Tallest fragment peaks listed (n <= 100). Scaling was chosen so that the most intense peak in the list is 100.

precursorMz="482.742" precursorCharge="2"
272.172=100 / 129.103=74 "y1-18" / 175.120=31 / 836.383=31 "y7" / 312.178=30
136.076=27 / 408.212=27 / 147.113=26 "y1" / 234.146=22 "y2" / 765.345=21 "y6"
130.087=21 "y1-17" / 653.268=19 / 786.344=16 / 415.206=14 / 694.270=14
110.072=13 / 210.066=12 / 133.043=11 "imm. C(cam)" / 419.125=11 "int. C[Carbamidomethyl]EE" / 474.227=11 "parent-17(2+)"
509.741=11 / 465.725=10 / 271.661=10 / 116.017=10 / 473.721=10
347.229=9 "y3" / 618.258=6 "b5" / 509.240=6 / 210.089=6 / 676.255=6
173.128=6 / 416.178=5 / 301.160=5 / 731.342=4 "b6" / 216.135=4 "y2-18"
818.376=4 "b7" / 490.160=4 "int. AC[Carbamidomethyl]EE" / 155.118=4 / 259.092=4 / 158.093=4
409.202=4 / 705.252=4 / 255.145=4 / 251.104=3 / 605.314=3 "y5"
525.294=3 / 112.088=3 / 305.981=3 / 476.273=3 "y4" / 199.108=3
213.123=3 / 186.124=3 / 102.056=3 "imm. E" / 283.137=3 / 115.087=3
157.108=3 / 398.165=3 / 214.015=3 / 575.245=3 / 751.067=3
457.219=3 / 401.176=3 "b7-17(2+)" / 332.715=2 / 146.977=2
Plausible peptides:
- KAC[Carbamidomethyl]EELSK (almost certain)
PTMs: carbamidomethylation on C3
Formula: C39H69N11O15S
Share of listed intensity explained: 37%
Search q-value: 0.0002
Protein match: inorganic diphosphatase (ppaC, Q18D73)
Location: 391-398
Neutral mass: 963.469 Da
Order not fixed by the main ion series: none

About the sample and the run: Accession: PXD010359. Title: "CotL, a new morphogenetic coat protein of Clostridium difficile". The material is from Clostridioides difficile 630. Sample conditions: strain: 630; material: spores; extract: total spore proteins, urea 8 M. The peptides come from proteins digested with trypsin. These are HCD spectra acquired on Q Exactive HF.